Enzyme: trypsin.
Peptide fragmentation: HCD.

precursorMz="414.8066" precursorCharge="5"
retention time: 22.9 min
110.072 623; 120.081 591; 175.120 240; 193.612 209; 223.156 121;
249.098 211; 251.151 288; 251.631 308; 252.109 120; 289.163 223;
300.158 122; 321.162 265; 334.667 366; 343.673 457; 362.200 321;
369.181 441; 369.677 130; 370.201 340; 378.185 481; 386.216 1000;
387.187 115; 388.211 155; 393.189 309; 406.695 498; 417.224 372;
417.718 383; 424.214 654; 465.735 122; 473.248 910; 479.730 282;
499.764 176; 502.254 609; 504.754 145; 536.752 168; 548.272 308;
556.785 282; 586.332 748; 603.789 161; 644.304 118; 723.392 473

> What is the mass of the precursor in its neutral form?
The neutral mass is 2068.997 Da, from (m/z − 1.00728) × 5.

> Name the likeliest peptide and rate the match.
1) HLHNPSSGQNFQHLSPNR [99%]

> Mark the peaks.
* 386.216 = y3
* 473.248 = y4
* 586.332 = y5
* 110.072 = immonium H
* 502.254 = b4
* 120.081 = immonium F
* 406.695 = b8-H2O++
* 378.185 = b7-H2O++
* 723.392 = y6
* 343.673 = b6++
* 417.718 = y7-NH3++
* 417.224 = y7-H2O++
* 334.667 = b6-H2O++
* 370.201 = b3-H2O
* 362.200 = y6++
* 251.631 = b4++
* 548.272 = y9-NH3++
* 251.151 = b2
* 556.785 = y9++
* 479.730 = b9++
* 175.120 = y1
* 289.163 = y2
* 193.612 = y3++
* 499.764 = y8++
* 536.752 = b10++
* 388.211 = b3
* 300.158 = b5++
* 223.156 = a2
* 252.109 = HN internal
* 387.187 = b7++

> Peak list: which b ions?
b2, b3, b4, b5, b6, b7, b9 and b10.

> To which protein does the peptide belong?
Ankyrin repeat domain-containing protein 55 (ANKRD55, Q3KP44), residues 537 to 554.